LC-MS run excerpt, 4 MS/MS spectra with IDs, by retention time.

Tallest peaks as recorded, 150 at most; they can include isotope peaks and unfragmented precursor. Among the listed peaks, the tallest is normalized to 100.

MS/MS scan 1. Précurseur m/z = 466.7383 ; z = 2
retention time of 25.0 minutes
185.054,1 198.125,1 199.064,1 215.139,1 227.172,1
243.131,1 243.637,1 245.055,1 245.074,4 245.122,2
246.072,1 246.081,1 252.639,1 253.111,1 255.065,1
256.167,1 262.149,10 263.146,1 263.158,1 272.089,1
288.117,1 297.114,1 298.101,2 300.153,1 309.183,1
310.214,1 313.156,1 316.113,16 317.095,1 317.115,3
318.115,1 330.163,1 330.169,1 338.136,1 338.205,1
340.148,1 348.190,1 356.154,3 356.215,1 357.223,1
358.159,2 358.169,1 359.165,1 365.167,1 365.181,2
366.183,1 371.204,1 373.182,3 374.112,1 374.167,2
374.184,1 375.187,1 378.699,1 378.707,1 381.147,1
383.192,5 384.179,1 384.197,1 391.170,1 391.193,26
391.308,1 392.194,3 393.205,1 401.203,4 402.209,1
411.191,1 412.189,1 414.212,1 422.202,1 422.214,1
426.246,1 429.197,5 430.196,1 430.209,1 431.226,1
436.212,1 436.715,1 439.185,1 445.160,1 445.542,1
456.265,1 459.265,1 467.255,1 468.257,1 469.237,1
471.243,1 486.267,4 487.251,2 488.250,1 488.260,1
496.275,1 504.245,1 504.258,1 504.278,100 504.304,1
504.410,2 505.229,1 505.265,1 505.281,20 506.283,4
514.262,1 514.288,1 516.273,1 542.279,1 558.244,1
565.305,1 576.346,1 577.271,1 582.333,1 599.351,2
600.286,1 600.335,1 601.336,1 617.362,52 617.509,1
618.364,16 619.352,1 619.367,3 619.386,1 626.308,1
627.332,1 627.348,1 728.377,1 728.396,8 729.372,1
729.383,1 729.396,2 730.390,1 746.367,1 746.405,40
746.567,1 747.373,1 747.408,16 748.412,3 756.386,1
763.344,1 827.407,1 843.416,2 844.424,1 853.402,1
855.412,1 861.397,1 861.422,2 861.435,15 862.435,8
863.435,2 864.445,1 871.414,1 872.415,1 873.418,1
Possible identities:
  ADEILESR - very high
Labelled peaks:
  243.637 y4-H2O(2+)
  245.074 DE internal
  245.122 y2-NH3
  252.639 y4(2+)
  262.149 y2
  288.117 a3
  298.101 b3-H2O
  309.183 y5(2+)
  316.113 b3
  317.115 b3 isotope
  318.115 b3 2nd isotope
  338.205 EIL-H2O internal
  340.148 DEI-H2O internal
  356.215 EIL internal
  358.159 DEI internal
  359.165 DEI internal isotope
  373.182 y3-H2O
  374.167 y3-NH3
  374.184 y3-H2O isotope
  391.193 y3
  392.194 y3 isotope
  401.203 a4
  402.209 a4 isotope
  411.191 b4-H2O
  422.214 y7-H2O(2+)
  429.197 b4
  430.196 b4 isotope
  431.226 y7(2+)
  471.243 DEIL internal
  486.267 y4-H2O
  487.251 y4-NH3
  504.278 y4
  514.288 a5
  542.279 b5
  599.351 y5-H2O
  600.335 y5-NH3
  601.336 y5-NH3 isotope
  617.362 y5
  618.364 y5 isotope
  619.367 y5 2nd isotope
  728.396 y6-H2O
  729.372 y6-NH3
  729.396 y6-H2O isotope
  746.405 y6
  747.408 y6 isotope
  748.412 y6 2nd isotope
  843.416 y7-H2O
  844.424 y7-H2O isotope
  861.435 y7
  862.435 y7 isotope
  863.435 y7 2nd isotope
  864.445 y7 3rd isotope

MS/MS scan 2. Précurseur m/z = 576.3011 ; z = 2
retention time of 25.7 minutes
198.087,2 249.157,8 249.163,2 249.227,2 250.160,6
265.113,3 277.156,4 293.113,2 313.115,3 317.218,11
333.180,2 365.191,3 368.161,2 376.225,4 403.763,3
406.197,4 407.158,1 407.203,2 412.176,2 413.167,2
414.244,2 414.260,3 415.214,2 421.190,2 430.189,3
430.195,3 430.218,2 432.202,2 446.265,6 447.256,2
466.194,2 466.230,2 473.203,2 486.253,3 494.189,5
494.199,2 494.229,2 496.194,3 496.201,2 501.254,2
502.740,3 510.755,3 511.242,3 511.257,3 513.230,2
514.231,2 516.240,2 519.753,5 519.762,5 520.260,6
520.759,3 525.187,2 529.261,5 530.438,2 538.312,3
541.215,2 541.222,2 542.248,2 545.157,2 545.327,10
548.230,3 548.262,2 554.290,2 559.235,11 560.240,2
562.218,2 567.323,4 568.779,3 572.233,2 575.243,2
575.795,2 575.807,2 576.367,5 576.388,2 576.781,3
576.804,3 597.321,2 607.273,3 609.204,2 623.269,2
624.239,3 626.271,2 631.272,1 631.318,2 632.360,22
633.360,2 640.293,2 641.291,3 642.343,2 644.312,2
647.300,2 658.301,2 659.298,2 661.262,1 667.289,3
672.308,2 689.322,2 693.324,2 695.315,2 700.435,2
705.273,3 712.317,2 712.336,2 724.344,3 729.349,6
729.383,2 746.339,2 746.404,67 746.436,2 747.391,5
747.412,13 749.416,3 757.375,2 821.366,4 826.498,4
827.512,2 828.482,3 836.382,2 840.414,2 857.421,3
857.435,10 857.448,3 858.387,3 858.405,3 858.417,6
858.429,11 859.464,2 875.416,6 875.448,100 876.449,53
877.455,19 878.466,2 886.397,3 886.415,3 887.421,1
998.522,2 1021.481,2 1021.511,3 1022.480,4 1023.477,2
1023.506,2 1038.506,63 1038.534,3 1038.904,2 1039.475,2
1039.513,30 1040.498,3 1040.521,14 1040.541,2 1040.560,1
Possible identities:
  IYENSVEVAK - very high
Labelled peaks:
  249.157 a2
  277.156 b2
  293.113 YE internal
  317.218 y3
  365.191 y7-NH3(2+)
  406.197 b3
  407.158 YEN internal
  407.203 b3 isotope
  430.195 ENSV internal
  446.265 y4
  494.189 YENS internal
  510.755 y9-H2O(2+)
  511.242 y9-NH3(2+)
  511.257 y9-H2O(2+) isotope
  519.762 y9(2+)
  520.260 y9(2+) isotope
  520.759 y9(2+) 2nd isotope
  545.327 y5
  607.273 b5
  632.360 y6
  633.360 y6 isotope
  689.322 b6-NH3
  729.383 y7-NH3
  746.404 y7
  747.412 y7 isotope
  857.435 y8-H2O
  858.417 y8-NH3
  875.448 y8
  876.449 y8 isotope
  877.455 y8 2nd isotope
  1021.481 y9-NH3
  1038.506 y9

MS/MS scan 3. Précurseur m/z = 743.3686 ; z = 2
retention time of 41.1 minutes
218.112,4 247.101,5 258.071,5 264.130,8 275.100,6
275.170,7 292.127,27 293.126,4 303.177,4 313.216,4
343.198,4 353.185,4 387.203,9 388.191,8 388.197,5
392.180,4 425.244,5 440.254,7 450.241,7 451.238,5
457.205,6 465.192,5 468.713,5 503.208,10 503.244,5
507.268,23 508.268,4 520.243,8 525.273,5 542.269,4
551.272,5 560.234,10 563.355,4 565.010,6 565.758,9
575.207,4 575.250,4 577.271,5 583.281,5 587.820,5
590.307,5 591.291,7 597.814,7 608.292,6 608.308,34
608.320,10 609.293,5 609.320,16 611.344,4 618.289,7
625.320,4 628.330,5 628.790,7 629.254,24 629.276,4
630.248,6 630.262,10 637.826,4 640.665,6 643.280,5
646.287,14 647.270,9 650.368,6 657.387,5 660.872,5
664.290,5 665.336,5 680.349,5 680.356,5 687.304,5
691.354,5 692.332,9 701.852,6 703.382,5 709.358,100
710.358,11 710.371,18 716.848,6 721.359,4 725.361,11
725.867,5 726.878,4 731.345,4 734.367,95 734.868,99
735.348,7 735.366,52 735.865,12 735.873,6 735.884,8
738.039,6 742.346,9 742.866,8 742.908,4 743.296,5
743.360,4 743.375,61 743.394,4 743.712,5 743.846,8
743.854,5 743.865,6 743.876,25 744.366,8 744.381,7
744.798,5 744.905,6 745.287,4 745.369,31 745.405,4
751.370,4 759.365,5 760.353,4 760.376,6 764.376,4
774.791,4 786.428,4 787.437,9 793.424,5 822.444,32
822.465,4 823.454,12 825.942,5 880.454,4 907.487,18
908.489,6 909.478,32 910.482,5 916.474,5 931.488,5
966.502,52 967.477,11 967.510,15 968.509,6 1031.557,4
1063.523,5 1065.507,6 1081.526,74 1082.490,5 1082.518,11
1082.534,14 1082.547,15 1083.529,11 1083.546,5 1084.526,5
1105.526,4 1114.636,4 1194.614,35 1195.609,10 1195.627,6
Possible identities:
  QYLDGSITTGFQR - very high
Labelled peaks:
  264.130 a2
  275.100 b2-NH3
  292.127 b2
  303.177 y2
  387.203 b3-H2O
  388.191 b3-NH3
  392.180 YLD internal
  450.241 y3
  503.208 b4-NH3
  507.268 y4
  508.268 y4 isotope
  520.243 b4
  560.234 b5-NH3
  577.271 b5
  590.307 y5-H2O
  591.291 y5-NH3
  597.814 y11(2+)
  608.320 y5
  646.287 b6-H2O
  647.270 b6-NH3
  664.290 b6
  691.354 y6-H2O
  692.332 y6-NH3
  709.358 y6
  710.358 y6 isotope
  734.367 precursor-H2O(2+)
  734.868 precursor-NH3(2+)
  735.366 precursor-NH3(2+) isotope
  735.865 precursor-NH3(2+) 2nd isotope
  735.873 precursor-NH3(2+) 2nd isotope
  743.375 precursor(2+)
  759.365 b7-H2O
  760.353 b7-NH3
  822.444 y7
  823.454 y7 isotope
  909.478 y8
  910.482 y8 isotope
  966.502 y9
  967.510 y9 isotope
  968.509 y9 2nd isotope
  1063.523 y10-H2O
  1081.526 y10
  1082.534 y10 isotope
  1083.529 y10 2nd isotope
  1083.546 y10 2nd isotope
  1084.526 y10 3rd isotope
  1194.614 y11
  1195.609 y11 isotope
  1195.627 y11 isotope

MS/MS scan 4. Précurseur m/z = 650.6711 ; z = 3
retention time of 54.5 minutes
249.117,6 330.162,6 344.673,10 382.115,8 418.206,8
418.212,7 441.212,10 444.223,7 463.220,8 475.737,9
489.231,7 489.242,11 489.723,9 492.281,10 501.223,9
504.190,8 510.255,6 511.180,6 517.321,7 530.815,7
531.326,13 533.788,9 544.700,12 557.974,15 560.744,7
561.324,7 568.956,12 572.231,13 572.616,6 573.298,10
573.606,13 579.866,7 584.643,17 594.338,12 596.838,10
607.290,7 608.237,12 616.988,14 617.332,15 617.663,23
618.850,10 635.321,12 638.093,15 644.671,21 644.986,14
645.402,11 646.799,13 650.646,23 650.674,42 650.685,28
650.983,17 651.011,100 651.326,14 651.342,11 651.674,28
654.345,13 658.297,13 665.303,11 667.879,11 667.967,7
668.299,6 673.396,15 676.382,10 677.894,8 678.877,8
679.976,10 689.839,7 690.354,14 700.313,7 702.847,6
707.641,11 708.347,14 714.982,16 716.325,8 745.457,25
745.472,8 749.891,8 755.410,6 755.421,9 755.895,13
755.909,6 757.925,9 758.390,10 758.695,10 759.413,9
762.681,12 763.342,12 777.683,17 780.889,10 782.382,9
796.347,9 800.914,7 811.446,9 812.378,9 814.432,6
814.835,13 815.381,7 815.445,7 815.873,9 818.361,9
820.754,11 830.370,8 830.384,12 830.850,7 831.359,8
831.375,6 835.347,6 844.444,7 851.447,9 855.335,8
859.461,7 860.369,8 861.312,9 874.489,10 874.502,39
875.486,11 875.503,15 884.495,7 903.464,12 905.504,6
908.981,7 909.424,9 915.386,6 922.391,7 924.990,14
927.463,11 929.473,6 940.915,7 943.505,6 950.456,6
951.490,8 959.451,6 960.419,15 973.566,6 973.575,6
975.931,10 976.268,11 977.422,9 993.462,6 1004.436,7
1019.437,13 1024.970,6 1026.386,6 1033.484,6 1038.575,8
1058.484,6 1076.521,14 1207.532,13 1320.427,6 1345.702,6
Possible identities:
  TPNQFQNFVETLDLRK - high
Labelled peaks:
  441.212 b4
  531.326 y4
  584.643 y14(3+)
  644.671 precursor-H2O(3+)
  650.674 precursor(3+)
  745.457 y6
  755.421 y12(2+)
  812.378 b7-H2O
  830.384 b7
  874.502 y7
  875.503 y7 isotope
  924.990 y15(2+)
  959.451 b8-H2O
  960.419 b8-NH3
  973.575 y8
  1076.521 b9
  1345.702 y11-NH3

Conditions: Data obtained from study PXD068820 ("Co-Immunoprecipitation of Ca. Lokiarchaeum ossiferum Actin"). Species: Candidatus Lokiarchaeum ossiferum. The sample: material: formaldehyde-crosslinked cell lysate; treatment: anti-Lokiactin antibody pull-down; extract: immunoprecipitation, on-bead digest. Proteins were digested with trypsin. Mass spectrometer used: timsTOF HT.